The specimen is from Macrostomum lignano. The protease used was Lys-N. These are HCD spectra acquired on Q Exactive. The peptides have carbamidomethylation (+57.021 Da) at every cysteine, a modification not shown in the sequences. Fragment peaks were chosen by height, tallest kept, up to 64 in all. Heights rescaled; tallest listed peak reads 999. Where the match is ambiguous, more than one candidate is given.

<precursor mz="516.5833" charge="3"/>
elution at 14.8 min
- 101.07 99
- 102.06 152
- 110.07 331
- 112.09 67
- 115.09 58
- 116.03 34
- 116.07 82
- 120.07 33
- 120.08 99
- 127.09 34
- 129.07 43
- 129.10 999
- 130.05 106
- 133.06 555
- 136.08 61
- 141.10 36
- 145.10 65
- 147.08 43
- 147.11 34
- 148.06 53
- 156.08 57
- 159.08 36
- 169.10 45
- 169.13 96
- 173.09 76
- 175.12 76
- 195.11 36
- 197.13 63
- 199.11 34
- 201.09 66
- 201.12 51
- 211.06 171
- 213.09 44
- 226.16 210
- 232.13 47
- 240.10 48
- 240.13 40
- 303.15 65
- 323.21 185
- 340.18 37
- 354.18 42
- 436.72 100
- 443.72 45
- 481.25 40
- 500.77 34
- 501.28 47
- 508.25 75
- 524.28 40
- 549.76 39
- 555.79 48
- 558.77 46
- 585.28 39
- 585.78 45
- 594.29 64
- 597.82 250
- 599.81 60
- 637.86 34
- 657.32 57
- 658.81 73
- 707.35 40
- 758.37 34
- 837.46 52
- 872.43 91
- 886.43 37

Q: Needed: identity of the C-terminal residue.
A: Asparagine, symbol N.

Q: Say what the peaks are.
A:
  133.06 y1
  232.13 y2
  758.37 b6
  886.43 b7
  443.72 b7++
  508.25 b8++
  558.77 b9++
  594.29 b10++
  658.81 b11++
  116.03 y1-NH3
  549.76 b9-H2O++
  585.28 b10-H2O++
  101.07 imm(Q)
  102.06 imm(E)
  112.09 imm(R-NH3)
  585.78 b10-H2O++ M+1

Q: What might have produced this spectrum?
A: KRSQEEQETAEVN
Estimated confidence: confident

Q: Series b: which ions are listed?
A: b6, b7, b8, b9, b10 and b11.